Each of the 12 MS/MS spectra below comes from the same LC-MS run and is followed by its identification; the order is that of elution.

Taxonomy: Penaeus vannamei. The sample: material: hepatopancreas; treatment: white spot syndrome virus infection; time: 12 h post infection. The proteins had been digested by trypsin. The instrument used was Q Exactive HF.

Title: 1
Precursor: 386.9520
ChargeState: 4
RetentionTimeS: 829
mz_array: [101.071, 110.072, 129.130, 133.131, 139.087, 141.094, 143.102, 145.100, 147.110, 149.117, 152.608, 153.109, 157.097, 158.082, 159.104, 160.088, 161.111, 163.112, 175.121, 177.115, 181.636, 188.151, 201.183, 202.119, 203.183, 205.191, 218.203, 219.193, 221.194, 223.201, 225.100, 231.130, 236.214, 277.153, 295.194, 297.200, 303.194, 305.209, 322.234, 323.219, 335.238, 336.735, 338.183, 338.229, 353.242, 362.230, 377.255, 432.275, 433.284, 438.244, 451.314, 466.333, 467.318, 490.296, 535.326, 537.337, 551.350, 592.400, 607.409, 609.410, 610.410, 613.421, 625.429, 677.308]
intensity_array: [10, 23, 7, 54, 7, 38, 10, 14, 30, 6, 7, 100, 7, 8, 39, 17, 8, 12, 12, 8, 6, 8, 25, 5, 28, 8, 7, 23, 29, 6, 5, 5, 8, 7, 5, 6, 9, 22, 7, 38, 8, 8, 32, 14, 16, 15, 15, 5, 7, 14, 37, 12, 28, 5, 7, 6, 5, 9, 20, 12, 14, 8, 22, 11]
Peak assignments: y1 = 175.121; y2 = 338.183; y5 = 677.308; b1 = 362.230; b2 = 490.296; immonium Q = 101.071; immonium H = 110.072
Candidate: [+304.2054]-GQQIHSHDYR
Confidence in the match: 0.90
Chemical formula: C59[13C]7H101N22[15N]O20
Mass error: -0.6 ppm

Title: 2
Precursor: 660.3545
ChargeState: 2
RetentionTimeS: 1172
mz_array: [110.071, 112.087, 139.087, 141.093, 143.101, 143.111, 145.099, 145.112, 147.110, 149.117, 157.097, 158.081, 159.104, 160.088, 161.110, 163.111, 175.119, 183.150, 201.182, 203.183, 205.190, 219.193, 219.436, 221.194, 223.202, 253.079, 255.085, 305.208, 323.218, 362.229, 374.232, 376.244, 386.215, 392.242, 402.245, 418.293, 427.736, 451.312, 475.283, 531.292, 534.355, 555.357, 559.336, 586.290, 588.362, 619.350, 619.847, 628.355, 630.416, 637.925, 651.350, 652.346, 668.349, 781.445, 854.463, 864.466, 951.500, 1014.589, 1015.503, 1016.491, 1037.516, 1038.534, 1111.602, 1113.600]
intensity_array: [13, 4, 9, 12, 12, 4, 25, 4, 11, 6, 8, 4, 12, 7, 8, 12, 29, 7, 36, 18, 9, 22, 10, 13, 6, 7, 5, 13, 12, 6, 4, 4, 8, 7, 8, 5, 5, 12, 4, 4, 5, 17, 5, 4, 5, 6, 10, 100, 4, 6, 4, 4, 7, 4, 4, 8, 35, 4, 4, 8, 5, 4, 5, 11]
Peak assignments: y1 = 175.119; y3 = 402.245; y4 = 531.292; y5 = 668.349; y6 = 781.445; b1 = 392.242; y7-CH4SO = 864.466; b2-CH4SO = 475.283; b3-CH4SO = 588.362; b4-H2O^2 = 386.215; b5-CH4SO = 854.463; p-CH4SO^2 = 628.355; p-H2O^2 = 651.350; immonium H = 110.071; immonium R-NH3 = 112.087
Candidate: [+304.2054]-SM[+15.9949]IHELNR
Confidence in the match: 0.90
Chemical formula: C48[13C]7H94N17[15N]O17S
Mass error: -2.0 ppm

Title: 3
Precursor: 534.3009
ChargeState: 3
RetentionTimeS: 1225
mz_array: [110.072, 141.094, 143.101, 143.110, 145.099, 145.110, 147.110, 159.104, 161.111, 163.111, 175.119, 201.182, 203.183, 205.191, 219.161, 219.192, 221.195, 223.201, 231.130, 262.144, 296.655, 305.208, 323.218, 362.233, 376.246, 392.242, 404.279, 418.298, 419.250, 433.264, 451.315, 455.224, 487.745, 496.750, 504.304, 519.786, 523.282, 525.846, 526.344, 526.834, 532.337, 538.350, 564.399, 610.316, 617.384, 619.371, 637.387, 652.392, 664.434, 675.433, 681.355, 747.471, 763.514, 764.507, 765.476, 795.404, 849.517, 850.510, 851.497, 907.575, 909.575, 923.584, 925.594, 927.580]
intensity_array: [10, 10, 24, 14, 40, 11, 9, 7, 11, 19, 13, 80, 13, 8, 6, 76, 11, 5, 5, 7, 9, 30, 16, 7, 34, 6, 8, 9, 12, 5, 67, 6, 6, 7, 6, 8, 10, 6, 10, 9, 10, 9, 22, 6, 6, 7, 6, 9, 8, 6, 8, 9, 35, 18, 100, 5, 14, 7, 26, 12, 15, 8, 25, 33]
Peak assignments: y1 = 451.315; y2 = 564.399; b1 = 376.246; b2 = 523.282; b3 = 610.316; b4 = 681.355; b5 = 795.404; y3-NH3 = 675.433; intact tag = 305.208
Candidate: [+304.2054]-AM[+15.9949]SANNQLK[+304.2054]
Confidence in the match: 0.99
Chemical formula: C53[13C]14H117N19[15N]2O21S
Mass error: -3.4 ppm

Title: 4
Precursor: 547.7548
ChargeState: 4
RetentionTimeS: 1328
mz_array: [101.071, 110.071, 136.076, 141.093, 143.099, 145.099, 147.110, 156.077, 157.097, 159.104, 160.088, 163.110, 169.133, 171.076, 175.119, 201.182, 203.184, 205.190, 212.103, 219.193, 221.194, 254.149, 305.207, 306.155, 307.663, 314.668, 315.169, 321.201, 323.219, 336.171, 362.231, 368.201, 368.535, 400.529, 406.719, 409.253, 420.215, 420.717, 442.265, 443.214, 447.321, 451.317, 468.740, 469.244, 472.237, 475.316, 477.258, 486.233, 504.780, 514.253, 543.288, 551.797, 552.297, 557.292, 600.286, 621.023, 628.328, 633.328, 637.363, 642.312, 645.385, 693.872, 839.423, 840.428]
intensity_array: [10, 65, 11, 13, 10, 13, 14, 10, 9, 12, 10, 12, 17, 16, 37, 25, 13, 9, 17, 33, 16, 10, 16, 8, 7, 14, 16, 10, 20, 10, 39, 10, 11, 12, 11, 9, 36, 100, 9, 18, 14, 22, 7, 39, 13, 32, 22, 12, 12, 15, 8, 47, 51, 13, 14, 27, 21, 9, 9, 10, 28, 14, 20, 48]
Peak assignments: y1 = 175.119; y2 = 306.155; y3 = 443.214; y4 = 514.253; y5 = 642.312; b1 = 362.231; b2 = 477.258; b3^2 = 307.663; b4^2 = 336.171; b6^2 = 486.233; b8^2 = 600.286; b8^3 = 400.529; immonium Q = 101.071; immonium H = 110.071; immonium Y = 136.076
Candidate: [+304.2054]-GDHGYHLDAEM[+15.9949]QAHMR
Confidence in the match: 0.99
Chemical formula: C84[13C]7H138N29[15N]O29S2
Mass error: +0.4 ppm

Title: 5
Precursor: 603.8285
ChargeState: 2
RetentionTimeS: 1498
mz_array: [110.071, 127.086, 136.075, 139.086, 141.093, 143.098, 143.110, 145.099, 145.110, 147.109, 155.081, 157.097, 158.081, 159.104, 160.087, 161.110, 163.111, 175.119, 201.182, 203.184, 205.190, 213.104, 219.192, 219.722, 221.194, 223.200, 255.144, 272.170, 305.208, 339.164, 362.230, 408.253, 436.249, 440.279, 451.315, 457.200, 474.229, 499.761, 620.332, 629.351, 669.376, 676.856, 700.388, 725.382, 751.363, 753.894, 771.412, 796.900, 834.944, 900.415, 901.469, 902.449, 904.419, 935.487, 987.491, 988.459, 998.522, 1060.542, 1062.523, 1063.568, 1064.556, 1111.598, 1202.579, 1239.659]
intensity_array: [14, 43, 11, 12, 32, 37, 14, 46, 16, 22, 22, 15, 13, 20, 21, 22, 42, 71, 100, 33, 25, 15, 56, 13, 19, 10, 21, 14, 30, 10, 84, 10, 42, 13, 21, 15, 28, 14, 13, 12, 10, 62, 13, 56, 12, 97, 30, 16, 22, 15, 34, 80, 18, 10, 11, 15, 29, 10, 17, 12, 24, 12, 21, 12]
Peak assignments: y1 = 175.119; y2 = 272.170; y8 = 771.412; b1 = 436.249; b5 = 751.363; b7 = 935.487; y2-NH3 = 255.144; a1 = 408.253
Candidate: [+304.2054]-MSGGNLAPR
Confidence in the match: 0.90
Chemical formula: C43[13C]7H87N16[15N]O15S
Mass error: -5.7 ppm

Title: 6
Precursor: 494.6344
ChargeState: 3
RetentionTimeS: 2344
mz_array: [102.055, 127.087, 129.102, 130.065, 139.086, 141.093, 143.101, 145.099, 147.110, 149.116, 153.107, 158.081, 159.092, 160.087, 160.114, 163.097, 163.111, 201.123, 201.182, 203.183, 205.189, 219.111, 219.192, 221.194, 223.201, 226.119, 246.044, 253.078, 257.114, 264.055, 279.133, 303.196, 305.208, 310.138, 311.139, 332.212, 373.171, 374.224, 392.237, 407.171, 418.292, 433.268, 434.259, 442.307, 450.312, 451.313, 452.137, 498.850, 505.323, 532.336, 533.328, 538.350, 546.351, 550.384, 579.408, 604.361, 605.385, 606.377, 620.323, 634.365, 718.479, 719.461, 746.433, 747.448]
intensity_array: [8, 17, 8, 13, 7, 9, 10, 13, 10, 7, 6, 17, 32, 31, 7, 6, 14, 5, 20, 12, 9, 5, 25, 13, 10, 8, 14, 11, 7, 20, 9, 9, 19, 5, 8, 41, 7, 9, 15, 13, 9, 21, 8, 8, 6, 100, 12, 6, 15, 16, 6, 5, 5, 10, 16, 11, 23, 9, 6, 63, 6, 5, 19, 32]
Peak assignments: y1 = 451.313; y2 = 550.384; b1 = 433.268; b2 = 532.336; b4 = 746.433; immonium W = 159.092; intact tag = 305.208
Candidate: [+304.2054]-QVVDWVK[+304.2054]
Confidence in the match: 0.95
Chemical formula: C55[13C]14H112N16[15N]2O17
Mass error: -3.3 ppm

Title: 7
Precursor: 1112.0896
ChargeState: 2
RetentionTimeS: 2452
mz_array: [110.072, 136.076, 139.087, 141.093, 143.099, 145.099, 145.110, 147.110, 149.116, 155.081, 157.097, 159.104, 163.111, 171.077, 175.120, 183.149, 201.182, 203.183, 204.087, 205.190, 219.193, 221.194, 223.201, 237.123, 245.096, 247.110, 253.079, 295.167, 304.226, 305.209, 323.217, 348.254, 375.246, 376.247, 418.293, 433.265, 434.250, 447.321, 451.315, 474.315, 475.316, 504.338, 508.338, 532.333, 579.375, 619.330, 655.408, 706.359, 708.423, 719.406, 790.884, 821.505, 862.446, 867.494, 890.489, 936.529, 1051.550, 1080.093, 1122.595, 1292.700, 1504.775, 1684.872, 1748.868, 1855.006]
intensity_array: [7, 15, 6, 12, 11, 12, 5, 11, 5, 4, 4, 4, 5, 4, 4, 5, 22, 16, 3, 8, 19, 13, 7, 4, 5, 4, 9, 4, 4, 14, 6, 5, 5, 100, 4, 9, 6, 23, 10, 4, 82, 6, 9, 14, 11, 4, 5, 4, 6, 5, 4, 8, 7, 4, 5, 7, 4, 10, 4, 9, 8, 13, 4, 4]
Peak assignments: y1 = 451.315; y2 = 508.338; y3 = 579.375; y4 = 708.423; y5 = 821.505; y6 = 936.529; y7 = 1051.550; y8 = 1122.595; y10 = 1292.700; y12 = 1504.775; y14 = 1748.868; b1 = 376.247; b2 = 475.316; b4 = 719.406; y14-CH4SO = 1684.872; b4-CH4SO = 655.408; a1 = 348.254; a2 = 447.321; p-CH4SO^2 = 1080.093; int PM[+15.9949] = 245.096
Candidate: [+304.2054]-AVPM[+15.9949]PDGLADDIEAGK[+304.2054]
Confidence in the match: 0.99
Chemical formula: C82[13C]14H159N23[15N]2O32S
Mass error: -3.0 ppm

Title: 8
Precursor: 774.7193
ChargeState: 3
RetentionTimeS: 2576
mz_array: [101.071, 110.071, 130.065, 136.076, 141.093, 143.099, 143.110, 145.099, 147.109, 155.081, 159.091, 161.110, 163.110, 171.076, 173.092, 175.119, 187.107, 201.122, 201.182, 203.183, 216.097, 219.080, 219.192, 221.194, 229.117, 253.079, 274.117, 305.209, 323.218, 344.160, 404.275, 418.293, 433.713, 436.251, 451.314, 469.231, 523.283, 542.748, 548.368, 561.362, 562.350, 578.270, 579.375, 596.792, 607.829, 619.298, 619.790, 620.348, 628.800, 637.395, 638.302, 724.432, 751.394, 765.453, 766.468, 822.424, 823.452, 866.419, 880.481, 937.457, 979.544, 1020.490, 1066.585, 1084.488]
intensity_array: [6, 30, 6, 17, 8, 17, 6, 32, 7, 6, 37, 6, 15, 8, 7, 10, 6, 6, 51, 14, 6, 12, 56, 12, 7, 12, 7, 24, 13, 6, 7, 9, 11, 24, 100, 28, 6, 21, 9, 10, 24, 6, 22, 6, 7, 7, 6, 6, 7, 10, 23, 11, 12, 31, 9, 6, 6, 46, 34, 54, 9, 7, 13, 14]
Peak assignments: y1 = 451.314; y2 = 579.375; y3 = 765.453; y4 = 880.481; y5 = 979.544; y6 = 1066.585; b1 = 436.251; b2 = 523.283; b3 = 638.302; b4 = 751.394; b5 = 866.419; b6 = 937.457; b7 = 1084.488; y2-H2O = 561.362; y2-NH3 = 562.350; b7-CH4SO = 1020.490; int AT-H2O = 155.081; int AT = 173.092; int SV = 187.107; int DL-CO = 201.122; int AM[+15.9949] = 219.080; int DL = 229.117; immonium Q = 101.071; immonium W = 159.091; intact tag = 305.209
Candidate: [+304.2054]-MSDLDAM[+15.9949]ATSVDWQK[+304.2054]
Confidence in the match: 0.99
Chemical formula: C85[13C]14H160N24[15N]2O33S2
Mass error: -5.7 ppm

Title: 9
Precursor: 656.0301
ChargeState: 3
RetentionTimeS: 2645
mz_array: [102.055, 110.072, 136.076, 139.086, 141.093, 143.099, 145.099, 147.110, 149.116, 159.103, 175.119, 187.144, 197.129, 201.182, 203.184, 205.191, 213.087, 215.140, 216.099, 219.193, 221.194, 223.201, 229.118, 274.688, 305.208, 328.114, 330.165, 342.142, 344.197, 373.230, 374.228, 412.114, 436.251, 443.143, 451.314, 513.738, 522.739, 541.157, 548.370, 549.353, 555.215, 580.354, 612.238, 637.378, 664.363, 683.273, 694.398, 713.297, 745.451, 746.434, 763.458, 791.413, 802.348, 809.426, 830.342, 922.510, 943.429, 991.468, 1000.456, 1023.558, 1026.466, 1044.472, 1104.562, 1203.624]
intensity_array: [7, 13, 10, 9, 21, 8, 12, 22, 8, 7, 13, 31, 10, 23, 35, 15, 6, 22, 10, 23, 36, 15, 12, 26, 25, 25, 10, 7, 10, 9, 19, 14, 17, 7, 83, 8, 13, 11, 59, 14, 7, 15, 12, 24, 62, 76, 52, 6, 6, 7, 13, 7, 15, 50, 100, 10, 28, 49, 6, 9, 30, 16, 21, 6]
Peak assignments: y1 = 451.314; y2 = 548.370; y2^2 = 274.688; y4 = 763.458; b1 = 436.251; b3 = 664.363; b6 = 991.468; b7 = 1104.562; b8 = 1203.624; y4-H2O = 745.451; y4-NH3 = 746.434; y4-H2O^2 = 373.230; int DPD = 328.114; int DPDD = 443.143
Candidate: [+304.2054]-MLDPDDLVNTPK[+304.2054]
Confidence in the match: 0.99
Chemical formula: C72[13C]14H144N20[15N]2O27S
Mass error: -0.9 ppm

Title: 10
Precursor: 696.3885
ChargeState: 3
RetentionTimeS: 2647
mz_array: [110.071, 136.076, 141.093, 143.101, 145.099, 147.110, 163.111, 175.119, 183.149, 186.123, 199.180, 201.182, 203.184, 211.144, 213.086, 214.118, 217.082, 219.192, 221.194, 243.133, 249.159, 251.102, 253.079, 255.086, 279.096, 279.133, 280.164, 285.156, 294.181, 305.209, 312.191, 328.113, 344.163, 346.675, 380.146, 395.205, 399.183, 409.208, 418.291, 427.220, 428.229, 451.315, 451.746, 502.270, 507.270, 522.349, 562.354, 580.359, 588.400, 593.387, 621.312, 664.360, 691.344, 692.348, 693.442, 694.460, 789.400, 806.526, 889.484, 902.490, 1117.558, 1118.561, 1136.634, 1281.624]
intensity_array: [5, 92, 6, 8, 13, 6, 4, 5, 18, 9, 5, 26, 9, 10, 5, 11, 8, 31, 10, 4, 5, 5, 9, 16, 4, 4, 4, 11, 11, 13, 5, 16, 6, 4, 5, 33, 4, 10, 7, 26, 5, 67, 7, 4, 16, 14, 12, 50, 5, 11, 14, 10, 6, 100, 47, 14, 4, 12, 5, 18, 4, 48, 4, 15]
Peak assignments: y1 = 451.315; y2 = 580.359; y3 = 693.442; y4 = 806.526; b2 = 507.270; b4 = 621.312; b5 = 692.348; b6 = 789.400; b7 = 902.490; b9 = 1118.561; b10 = 1281.624; int PI-CO = 183.149; int PI = 211.144; int TD = 217.082; int IE = 243.133; int DY-CO = 251.102; int DY = 279.096; int PIT-H2O = 294.181; int PIT = 312.191; int TDY = 380.146; int PITD = 427.220; immonium Y = 136.076; intact tag = 305.209
Candidate: [+304.2054]-SDGGAPITDYIIEK[+304.2054]
Confidence in the match: 0.99
Chemical formula: C79[13C]14H151N21[15N]2O30
Mass error: +1.4 ppm

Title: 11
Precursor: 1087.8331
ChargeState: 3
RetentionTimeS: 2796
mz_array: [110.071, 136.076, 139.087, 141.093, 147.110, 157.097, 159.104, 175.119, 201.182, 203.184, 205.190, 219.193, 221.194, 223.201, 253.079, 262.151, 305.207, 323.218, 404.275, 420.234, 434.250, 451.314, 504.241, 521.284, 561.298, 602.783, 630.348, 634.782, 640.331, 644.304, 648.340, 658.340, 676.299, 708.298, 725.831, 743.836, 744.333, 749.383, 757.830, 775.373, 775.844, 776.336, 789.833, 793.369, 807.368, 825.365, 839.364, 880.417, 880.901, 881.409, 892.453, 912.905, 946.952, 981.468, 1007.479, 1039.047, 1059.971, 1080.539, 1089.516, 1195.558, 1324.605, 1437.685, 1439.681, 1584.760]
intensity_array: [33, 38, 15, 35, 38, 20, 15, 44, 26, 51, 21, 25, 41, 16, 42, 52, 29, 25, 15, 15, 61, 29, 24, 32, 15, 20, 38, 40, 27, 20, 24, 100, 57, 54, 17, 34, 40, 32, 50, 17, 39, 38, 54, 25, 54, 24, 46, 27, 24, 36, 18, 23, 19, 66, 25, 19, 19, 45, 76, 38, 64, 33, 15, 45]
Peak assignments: y1 = 175.119; y2 = 262.151; y5 = 561.298; y6 = 648.340; y7 = 749.383; y8 = 880.417; y9 = 981.468; y10 = 1080.539; y11 = 1195.558; y12 = 1324.605; y13 = 1437.685; y14 = 1584.760; b1 = 434.250; b2 = 521.284; b3 = 658.340; b5 = 892.453; b6 = 1007.479; b6^2 = 504.241; b8^2 = 634.782; b9^2 = 708.298; b10^2 = 789.833; b11^2 = 839.364; b12^2 = 912.905; b3-H2O = 640.331; a3 = 630.348; immonium H = 110.071; immonium Y = 136.076
Candidate: [+304.2054]-ESHPHDM[+15.9949]NM[+15.9949]YVFIEDVTMTSGIESR
Confidence in the match: 0.99
Chemical formula: C131[13C]7H213N36[15N]O48S3
Mass error: +1.3 ppm

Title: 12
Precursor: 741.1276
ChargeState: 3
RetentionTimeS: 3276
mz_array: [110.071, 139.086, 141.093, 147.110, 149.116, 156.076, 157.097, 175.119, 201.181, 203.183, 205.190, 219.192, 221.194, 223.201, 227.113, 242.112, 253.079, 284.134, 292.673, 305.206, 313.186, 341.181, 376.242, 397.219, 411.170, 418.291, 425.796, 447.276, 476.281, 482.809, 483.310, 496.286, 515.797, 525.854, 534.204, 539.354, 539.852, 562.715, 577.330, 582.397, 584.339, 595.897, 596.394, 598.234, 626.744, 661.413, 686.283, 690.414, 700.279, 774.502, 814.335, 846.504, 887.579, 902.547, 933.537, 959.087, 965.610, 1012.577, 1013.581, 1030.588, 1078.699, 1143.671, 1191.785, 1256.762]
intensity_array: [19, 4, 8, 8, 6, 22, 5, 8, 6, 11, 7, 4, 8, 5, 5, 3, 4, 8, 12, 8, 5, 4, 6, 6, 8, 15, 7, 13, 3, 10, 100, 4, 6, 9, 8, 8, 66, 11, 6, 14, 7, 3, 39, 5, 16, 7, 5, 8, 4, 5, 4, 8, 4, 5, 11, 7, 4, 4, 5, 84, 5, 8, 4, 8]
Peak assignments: y1 = 175.119; y4 = 476.281; y5 = 577.330; y6 = 690.414; y8 = 846.504; y9 = 933.537; y10 = 1030.588; y10^2 = 515.797; y11 = 1143.671; y12 = 1256.762; y14^2 = 902.547; b1 = 418.291; b2^2 = 425.796; b3 = 965.610; b3^2 = 483.310; b4 = 1078.699; b4^2 = 539.852; b5 = 1191.785; b5^2 = 596.394; y10-H2O = 1012.577; int GV = 157.097; int PSG = 242.112; int PSGV = 341.181; int K[+304.2054]DL = 661.413; int K[+304.2054]DLI = 774.502; y10-H2O 13C = 1013.581
Candidate: [+304.2054]-IK[+304.2054]DLIPSGVLTSLTR
Confidence in the match: 0.99
Chemical formula: C86[13C]14H177N25[15N]2O28
Mass error: -2.6 ppm